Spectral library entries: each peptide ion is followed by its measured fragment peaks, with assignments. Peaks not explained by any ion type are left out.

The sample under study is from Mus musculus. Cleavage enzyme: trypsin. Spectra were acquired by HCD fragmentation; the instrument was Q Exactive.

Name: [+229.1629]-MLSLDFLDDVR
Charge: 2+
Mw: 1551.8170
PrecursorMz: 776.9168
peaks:
112.087	28 (imm(R-NH3))
120.081	335 (imm(F))
157.109	18 (y1-H2O)
158.092	89 (y1-NH3)
175.119	351 (y1)
201.123	19 (internal-LS)
230.170	354 (tag ion)
256.177	16 (y2-H2O)
257.161	88 (y2-NH3)
274.187	1000 (y2)
316.151	14 (internal-SLD)
333.216	113 (a1)
344.145	20 (internal-LDD)
361.211	205 (b1)
372.187	15 (y3-NH3)
389.214	91 (y3)
446.300	32 (a2)
474.295	116 (b2)
533.334	17 (a3)
543.316	30 (b3-H2O)
561.327	124 (b3)
646.417	15 (a4)
656.399	18 (b4-H2O)
674.411	40 (b4)
764.394	110 (y6)
789.438	258 (b5)
879.426	14 (y7)
908.511	17 (a6)
936.514	60 (b6)
1079.536	18 (y9)
1164.617	18 (b8)
1165.624	18 (b8 isotope)
1192.623	17 (y10)
1279.645	54 (b9)
Match confidence: near certain

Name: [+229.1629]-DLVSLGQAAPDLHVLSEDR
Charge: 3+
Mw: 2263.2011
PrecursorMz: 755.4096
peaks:
101.072	148 (imm(Q))
110.072	552 (imm(H))
158.093	85 (y1-NH3)
171.113	74 (internal-LG)
173.129	160 (internal-SL-CO)
175.119	669 (y1)
185.092	100 (internal-PD-CO)
186.088	300 (internal-GQ)
200.103	62 (internal-QA)
201.124	144 (internal-SL)
209.140	181 (internal-HV-CO)
213.087	387 (internal-PD)
230.170	452 (tag ion)
237.135	149 (internal-HV)
251.150	211 (internal-LH)
257.125	91 (internal-GQA)
273.120	83 (y2-NH3)
290.146	377 (y2)
299.172	74 (internal-LGQ)
326.171	69 (internal-PDL)
345.198	526 (b1)
350.219	139 (internal-LHV)
428.220	98 (y7^2+)
430.287	160 (a2)
458.282	613 (b2)
463.231	157 (internal-PDLH)
506.222	194 (y4)
529.355	96 (a3)
557.350	717 (b3)
562.300	109 (internal-PDLHV)
619.305	465 (y5)
626.372	954 (b4-H2O)
644.383	1000 (b4)
718.374	403 (y6)
729.474	64 (a5)
739.455	207 (b5-H2O)
757.470	344 (b5)
814.488	322 (b6)
855.432	270 (y7)
942.547	214 (b7)
968.516	262 (y8)
1013.583	160 (b8)
1180.598	286 (y10)
Match confidence: near certain

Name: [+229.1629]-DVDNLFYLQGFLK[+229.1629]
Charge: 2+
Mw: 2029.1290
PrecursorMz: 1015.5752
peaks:
120.081	200 (imm(F))
136.076	140 (imm(Y))
186.087	37 (internal-QG)
230.170	891 (tag ion)
242.150	29 (internal-LQ)
299.171	34 (internal-LQG)
333.156	34 (internal-QGF)
343.161	28 (internal-DNL)
345.197	873 (b1)
359.249	32 (y1-NH3)
375.202	36 (internal-NLF)
376.276	833 (y1)
416.271	193 (a2)
444.266	250 (b2)
489.360	370 (y2)
541.281	27 (b3-H2O)
559.293	1000 (b3)
636.429	114 (y3)
645.341	122 (a4)
656.309	65 (b4-NH3)
673.336	643 (b4)
693.450	389 (y4)
758.425	252 (a5)
786.420	441 (b5)
804.484	143 (y5-NH3)
821.507	134 (y5)
905.495	87 (a6)
916.466	39 (b6-NH3)
933.489	411 (b6)
934.591	172 (y6)
1007.066	30 (parent-NH3^2+)
1068.555	71 (a7)
1096.549	153 (b7)
1097.657	96 (y7)
1209.633	70 (b8)
1244.722	68 (y8)
1245.729	77 (y8 isotope)
Match confidence: near certain

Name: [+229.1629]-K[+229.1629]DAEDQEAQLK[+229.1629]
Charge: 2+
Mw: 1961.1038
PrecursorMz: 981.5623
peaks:
230.170	1000 (tag ion)
376.277	616 (y1)
489.361	330 (y2)
509.287	91 (b5^2+)
559.435	61 (a1)
587.427	283 (b1)
617.419	83 (y3)
637.837	98 (b7^2+)
688.458	265 (y4)
702.458	488 (b2)
928.531	109 (y6-NH3)
945.556	229 (y6)
973.054	98 (parent-NH3^2+)
1017.562	482 (b5)
1260.665	123 (y9)
Match confidence: near certain

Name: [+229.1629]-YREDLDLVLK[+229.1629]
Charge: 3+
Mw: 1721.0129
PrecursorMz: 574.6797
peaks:
102.055	14 (imm(E))
136.076	27 (imm(Y))
201.124	35 (internal-DL-CO)
229.118	35 (internal-DL)
230.171	347 (tag ion)
275.171	95 (b2^2+)
339.692	37 (b3^2+)
376.276	522 (y1)
393.234	42 (b1)
397.206	806 (b4^2+)
453.748	43 (b5^2+)
489.360	567 (y2)
511.262	1000 (b6^2+)
532.310	49 (b2-NH3)
567.805	91 (b7^2+)
568.306	99 (b7^2+ isotope)
588.429	160 (y3)
617.337	52 (b8^2+)
617.840	55 (b8^2+ isotope)
661.354	53 (b3-NH3)
701.513	169 (y4)
776.379	140 (b4-NH3)
793.406	57 (b4)
816.538	33 (y5)
929.624	57 (y6)
1004.492	113 (b6-NH3)
1021.516	154 (b6)
1117.571	13 (b7-NH3)
1134.597	48 (b7)
1233.671	25 (b8)
Match confidence: near certain

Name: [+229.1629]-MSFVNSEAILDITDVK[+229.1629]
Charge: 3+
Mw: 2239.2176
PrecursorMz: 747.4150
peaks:
102.055	133 (imm(E))
120.081	55 (imm(F))
157.134	96 (internal-AI-CO)
184.072	122 (internal-NS-H2O)
185.129	63 (internal-AI)
199.072	190 (internal-SE-H2O)
199.181	72 (internal-IL-CO)
201.124	135 (internal-LD-CO)
202.082	55 (internal-NS)
214.119	45 (internal-VN)
215.139	30 (internal-IT)
217.082	142 (internal-SE)
227.175	38 (internal-IL)
229.119	85 (internal-LD)
230.170	474 (tag ion)
288.119	76 (internal-SEA)
312.155	37 (internal-DIT-H2O)
330.166	36 (internal-DIT)
342.203	69 (internal-ILD)
359.249	36 (y1-NH3)
361.211	50 (b1)
376.276	1000 (y1)
475.345	842 (y2)
567.317	43 (a3)
577.301	49 (b3-H2O)
590.372	345 (y3)
595.312	430 (b3)
666.386	30 (a4)
691.419	386 (y4)
694.380	408 (b4)
804.505	63 (y5)
808.423	309 (b5)
877.444	121 (b6-H2O)
895.456	71 (b6)
919.529	116 (y6)
1024.498	130 (b7)
1095.535	218 (b8)
Match confidence: near certain